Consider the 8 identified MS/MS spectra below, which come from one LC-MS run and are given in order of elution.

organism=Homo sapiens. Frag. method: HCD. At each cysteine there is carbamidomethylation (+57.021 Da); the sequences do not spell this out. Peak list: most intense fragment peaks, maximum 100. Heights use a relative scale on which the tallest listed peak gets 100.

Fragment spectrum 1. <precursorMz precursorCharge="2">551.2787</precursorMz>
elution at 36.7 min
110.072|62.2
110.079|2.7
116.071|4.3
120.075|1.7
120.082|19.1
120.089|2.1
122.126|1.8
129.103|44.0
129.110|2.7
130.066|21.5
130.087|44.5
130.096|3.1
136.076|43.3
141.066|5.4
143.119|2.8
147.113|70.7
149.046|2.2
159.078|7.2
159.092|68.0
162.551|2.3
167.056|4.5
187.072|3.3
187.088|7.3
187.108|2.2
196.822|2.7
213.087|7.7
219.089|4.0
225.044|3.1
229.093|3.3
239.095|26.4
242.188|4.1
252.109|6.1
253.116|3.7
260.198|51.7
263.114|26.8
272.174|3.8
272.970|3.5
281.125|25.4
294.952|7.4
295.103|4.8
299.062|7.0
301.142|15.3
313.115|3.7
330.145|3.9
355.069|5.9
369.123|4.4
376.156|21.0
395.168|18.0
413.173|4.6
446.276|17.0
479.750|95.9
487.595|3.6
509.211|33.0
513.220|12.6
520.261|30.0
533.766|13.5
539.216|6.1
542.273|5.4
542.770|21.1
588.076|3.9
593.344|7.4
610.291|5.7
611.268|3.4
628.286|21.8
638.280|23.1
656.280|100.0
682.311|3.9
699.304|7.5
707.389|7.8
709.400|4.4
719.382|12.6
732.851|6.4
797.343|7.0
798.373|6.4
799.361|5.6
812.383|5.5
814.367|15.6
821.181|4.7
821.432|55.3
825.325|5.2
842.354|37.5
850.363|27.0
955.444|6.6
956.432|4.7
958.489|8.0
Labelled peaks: y1 (147.113); y2 (260.198); y3 (446.276); y4 (593.344); y5 (707.389); y6 (821.432); y7 (958.489); y7^2 (479.750); b2 (281.125); b3 (395.168); b4 (509.211); b5 (656.280); b6 (842.354); b7 (955.444); y1-H2O (129.103); y1-NH3 (130.087); y2-H2O (242.188); b2-H2O (263.114); b6-NH3 (825.325); b6-NH3^2 (413.173); a1 (116.071); a5 (628.286); a6 (814.367); precursor-H2O^2 (542.273); precursor-NH3^2 (542.770); internal NN (229.093); internal HN (252.109); internal HNNF (513.220); imm H (110.072); imm F (120.082); imm W (159.092)
Candidates:
  [Acetyl]-THNNFWLK [0.99]
Mods: acetylation on the N-terminus | Backbone bonds with an ion: 7 of 7 | Neutral mass: 1100.543 Da

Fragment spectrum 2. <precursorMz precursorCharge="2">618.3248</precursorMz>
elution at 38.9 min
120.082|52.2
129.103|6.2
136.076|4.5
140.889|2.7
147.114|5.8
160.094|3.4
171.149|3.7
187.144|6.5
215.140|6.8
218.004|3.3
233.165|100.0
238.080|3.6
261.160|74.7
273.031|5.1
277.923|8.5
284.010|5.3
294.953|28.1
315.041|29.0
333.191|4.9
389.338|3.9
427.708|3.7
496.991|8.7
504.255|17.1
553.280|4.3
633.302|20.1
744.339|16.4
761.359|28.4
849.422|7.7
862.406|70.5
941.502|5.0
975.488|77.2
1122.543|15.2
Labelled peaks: y1 (147.114); y2 (333.191); y4 (504.255); y5 (633.302); y6 (761.359); y7 (862.406); y8 (975.488); y9 (1122.543); b2 (261.160); y1-H2O (129.103); y6-NH3 (744.339); a2 (233.165); internal LT-CO (187.144); internal LT (215.140); imm F (120.082)
Candidates:
  LFLTQEGNWK [0.99]
Mods: none | Backbone bonds with an ion: 8 of 9 | Neutral mass: 1234.635 Da

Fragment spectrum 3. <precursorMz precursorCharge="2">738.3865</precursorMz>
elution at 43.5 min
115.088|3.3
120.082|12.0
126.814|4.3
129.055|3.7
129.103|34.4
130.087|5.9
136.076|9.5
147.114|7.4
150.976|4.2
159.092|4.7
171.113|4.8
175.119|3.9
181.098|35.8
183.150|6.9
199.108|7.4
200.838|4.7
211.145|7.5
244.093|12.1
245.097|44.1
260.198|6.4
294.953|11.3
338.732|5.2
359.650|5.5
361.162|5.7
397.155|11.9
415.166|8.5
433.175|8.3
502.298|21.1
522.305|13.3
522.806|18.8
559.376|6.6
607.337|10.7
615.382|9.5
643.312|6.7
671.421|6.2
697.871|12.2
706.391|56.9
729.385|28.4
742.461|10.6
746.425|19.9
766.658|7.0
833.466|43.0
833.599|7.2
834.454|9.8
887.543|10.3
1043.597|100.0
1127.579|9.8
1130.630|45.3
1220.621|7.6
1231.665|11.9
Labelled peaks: y1 (147.114); y2 (260.198); y4 (502.298); y5 (615.382); y6 (746.425); y7 (833.466); y9 (1043.597); y9^2 (522.305); y10 (1130.630); y11 (1231.665); b2 (245.097); b4 (433.175); b6 (643.312); y1-H2O (129.103); y1-NH3 (130.087); y11-H2O^2 (607.337); b2-CH4SO (181.098); b4-H2O (415.166); precursor-CH4SO^2 (706.391); precursor-H2O^2 (729.385); internal PT-CO (171.113); internal PL-CO (183.150); internal PT (199.108); internal PL (211.145)
Candidates:
  M[Oxidation]PTSPLSMINQIK [0.99]
Mods: oxidation on M1 | Backbone bonds with an ion: 9 of 12 | Neutral mass: 1474.758 Da

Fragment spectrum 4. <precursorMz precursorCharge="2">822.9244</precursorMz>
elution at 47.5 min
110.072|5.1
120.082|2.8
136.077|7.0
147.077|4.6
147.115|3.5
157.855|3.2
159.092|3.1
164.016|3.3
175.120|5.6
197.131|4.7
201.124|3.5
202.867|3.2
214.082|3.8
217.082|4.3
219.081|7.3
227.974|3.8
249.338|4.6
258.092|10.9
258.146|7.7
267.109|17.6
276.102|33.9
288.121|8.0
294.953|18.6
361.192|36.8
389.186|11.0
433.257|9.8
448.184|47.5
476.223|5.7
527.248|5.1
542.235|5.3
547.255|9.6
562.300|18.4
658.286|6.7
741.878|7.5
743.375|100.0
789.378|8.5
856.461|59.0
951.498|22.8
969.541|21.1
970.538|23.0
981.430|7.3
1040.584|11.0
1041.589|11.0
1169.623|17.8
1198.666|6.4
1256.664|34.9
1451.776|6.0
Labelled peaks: y3 (448.184); y4 (547.255); y6 (743.375); y7 (856.461); y8 (969.541); y9 (1040.584); y10 (1169.623); y11 (1256.664); b2 (219.081); b3 (276.102); b4 (389.186); b5 (476.223); b8 (789.378); b3-H2O (258.092); b7-H2O (658.286); a4 (361.192); internal PV (197.131); internal LS (201.124); internal SE (217.082); internal SGL (258.146); internal HE (267.109); internal SEA (288.121); internal PVVH (433.257); internal PVVHE (562.300); imm H (110.072); imm Y (136.077); y8 isotope (970.538); y9 isotope (1041.589)
Candidates:
  MSGLSEALLPVVHEY [0.99]
Mods: none | Backbone bonds with an ion: 10 of 14 | Neutral mass: 1643.834 Da

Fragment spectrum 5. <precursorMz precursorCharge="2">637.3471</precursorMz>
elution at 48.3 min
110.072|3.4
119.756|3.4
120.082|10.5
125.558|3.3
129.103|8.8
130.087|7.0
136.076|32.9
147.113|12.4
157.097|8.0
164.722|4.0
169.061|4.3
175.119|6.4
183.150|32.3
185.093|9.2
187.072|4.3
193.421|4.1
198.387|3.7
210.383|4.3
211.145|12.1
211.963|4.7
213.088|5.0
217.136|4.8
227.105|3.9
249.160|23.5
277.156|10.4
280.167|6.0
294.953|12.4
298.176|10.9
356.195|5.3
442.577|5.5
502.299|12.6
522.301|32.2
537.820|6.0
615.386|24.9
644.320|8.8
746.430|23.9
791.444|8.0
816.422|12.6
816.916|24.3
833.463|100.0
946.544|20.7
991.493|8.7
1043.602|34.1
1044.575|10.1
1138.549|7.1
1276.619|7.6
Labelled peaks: y1 (147.113); y4 (502.299); y5 (615.386); y6 (746.430); y7 (833.463); y8 (946.544); y9 (1043.602); y9^2 (522.301); y1-H2O (129.103); y1-NH3 (130.087); y7-NH3 (816.422); b2-H2O (213.088); internal SP-CO (157.097); internal PL-CO (183.150); internal SP (185.093); internal PL (211.145); internal SPL-H2O (280.167); internal SPL (298.176); internal INQ (356.195)
Candidates:
  [Acetyl]-TSPLSMINQIK [0.99]
Mods: acetylation on the N-terminus | Backbone bonds with an ion: 7 of 10 | Neutral mass: 1272.680 Da

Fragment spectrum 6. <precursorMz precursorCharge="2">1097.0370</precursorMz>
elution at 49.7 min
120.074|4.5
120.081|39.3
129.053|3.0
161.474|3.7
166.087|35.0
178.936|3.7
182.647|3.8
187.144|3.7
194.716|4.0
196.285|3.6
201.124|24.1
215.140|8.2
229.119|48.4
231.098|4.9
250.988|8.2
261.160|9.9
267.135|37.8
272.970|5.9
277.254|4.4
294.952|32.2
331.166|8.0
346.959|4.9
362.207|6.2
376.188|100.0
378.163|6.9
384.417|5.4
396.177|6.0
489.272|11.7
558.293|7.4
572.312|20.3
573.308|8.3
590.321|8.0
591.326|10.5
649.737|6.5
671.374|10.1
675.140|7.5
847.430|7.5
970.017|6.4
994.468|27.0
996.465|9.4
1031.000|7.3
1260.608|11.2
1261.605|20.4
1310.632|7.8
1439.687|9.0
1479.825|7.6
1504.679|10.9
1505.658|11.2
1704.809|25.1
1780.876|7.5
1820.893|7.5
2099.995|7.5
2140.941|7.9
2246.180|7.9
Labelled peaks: y1 (166.087); y2 (267.135); y3 (396.177); y11 (1260.608); y13 (1504.679); y15 (1704.809); b2 (229.119); b3 (376.188); b4 (489.272); b5 (590.321); b5-H2O (572.312); b6-H2O (671.374); a2 (201.124); internal IT-CO (187.144); internal IT (215.140); internal ET (231.098); internal LF (261.160); internal FIT (362.207); imm F (120.081)
Candidates:
  DLFITVDEPESHVTTIETF [0.99]
Mods: none | Backbone bonds with an ion: 9 of 18 | Neutral mass: 2192.059 Da

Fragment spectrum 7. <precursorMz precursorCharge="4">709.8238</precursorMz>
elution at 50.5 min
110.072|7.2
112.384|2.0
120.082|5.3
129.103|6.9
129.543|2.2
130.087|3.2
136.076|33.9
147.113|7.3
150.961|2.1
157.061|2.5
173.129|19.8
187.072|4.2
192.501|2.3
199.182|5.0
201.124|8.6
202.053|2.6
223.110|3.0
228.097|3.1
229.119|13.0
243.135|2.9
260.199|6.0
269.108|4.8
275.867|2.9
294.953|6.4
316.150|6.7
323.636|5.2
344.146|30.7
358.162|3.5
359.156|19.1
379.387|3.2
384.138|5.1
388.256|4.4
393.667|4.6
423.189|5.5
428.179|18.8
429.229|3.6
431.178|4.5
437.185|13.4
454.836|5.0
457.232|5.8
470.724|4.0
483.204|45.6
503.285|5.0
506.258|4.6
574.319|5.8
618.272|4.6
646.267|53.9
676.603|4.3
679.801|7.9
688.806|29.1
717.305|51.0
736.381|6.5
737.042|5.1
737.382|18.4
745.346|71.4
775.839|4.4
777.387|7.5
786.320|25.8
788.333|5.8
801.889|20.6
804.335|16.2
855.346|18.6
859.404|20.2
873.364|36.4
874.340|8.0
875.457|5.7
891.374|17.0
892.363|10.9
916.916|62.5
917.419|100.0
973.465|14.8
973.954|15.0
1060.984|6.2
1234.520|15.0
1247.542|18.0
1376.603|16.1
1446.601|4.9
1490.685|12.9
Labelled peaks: y1 (147.113); y2 (260.199); y3 (388.256); y4 (503.285); y5 (574.319); y6 (737.382); y11 (1376.603); y11^2 (688.806); y12^2 (745.346); y13^2 (801.889); y14^2 (859.404); y15^2 (916.916); y16^2 (973.465); b2 (269.108); b3 (384.138); b4 (483.204); b5 (646.267); b5^2 (323.636); b6 (717.305); b6^2 (359.156); b7 (804.335); b8 (891.374); b11 (1234.520); y1-H2O (129.103); y1-NH3 (130.087); y11-H2O^2 (679.801); b7-H2O (786.320); b7-H2O^2 (393.667); b8-H2O (873.364); b8-H2O^2 (437.185); a5 (618.272); internal SI-CO (173.129); internal AD (187.072); internal SI (201.124); internal ID (229.119); internal LE (243.135); internal SID (316.150); internal IDD (344.146); internal LED (358.162); internal SIDD (431.178); internal IDDI (457.232); imm H (110.072); imm Y (136.076); y15^2 isotope (917.419)
Candidates:
  HMDVYASSIDDILEDEEHYADQLK [0.99]
Mods: none | Backbone bonds with an ion: 18 of 23 | Neutral mass: 2835.266 Da

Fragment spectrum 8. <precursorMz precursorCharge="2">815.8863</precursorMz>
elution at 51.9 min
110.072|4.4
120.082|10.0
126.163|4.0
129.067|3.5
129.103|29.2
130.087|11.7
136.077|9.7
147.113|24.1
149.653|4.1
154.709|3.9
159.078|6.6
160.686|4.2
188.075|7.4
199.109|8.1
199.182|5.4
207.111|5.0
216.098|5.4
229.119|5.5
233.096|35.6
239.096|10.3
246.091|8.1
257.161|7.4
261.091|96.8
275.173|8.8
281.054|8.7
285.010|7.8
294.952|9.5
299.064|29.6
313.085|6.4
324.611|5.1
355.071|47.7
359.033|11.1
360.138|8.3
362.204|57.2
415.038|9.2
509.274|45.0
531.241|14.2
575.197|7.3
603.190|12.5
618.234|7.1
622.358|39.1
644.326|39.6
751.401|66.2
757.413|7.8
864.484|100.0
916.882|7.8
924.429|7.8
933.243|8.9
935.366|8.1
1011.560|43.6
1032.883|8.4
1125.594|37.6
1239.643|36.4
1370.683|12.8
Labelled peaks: y1 (147.113); y2 (275.173); y3 (362.204); y4 (509.274); y5 (622.358); y6 (751.401); y7 (864.484); y8 (1011.560); y9 (1125.594); y10 (1239.643); y11 (1370.683); b2 (261.091); y1-H2O (129.103); y1-NH3 (130.087); y2-H2O (257.161); b5-NH3 (603.190); a2 (233.096); internal SQ (216.098); internal MN (246.091); internal MNN (360.138); imm F (120.082)
Candidates:
  MEMNNFIELFSQK [0.99]
Mods: none | Backbone bonds with an ion: 11 of 12 | Neutral mass: 1629.758 Da